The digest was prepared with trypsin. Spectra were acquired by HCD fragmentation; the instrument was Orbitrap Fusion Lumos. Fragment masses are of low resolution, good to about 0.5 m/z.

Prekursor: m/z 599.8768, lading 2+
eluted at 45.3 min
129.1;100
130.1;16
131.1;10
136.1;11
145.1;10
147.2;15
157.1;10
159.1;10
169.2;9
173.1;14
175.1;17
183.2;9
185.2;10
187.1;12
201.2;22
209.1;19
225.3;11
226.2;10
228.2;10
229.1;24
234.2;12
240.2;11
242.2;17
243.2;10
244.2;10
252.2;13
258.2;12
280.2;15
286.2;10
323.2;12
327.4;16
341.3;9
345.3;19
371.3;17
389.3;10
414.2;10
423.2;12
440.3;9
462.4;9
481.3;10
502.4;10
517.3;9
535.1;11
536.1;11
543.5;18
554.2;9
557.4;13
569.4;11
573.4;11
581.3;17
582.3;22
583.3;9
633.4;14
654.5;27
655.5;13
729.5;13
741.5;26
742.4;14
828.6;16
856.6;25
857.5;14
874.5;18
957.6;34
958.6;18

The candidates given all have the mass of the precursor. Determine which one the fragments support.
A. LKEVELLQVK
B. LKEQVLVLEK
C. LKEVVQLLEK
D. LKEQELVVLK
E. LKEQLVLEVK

C; LKEVVQLLEK.

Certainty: confident
Explained peaks:
y1-18	129.1
y1	147.2
b2-17	225.3
b2	242.2
y2-18	258.2
b3	371.3
y3	389.3
y4	502.4
y9^2	543.5
b5	569.4
y6	729.5
y7	828.6
y8	957.6
y8 13C	958.6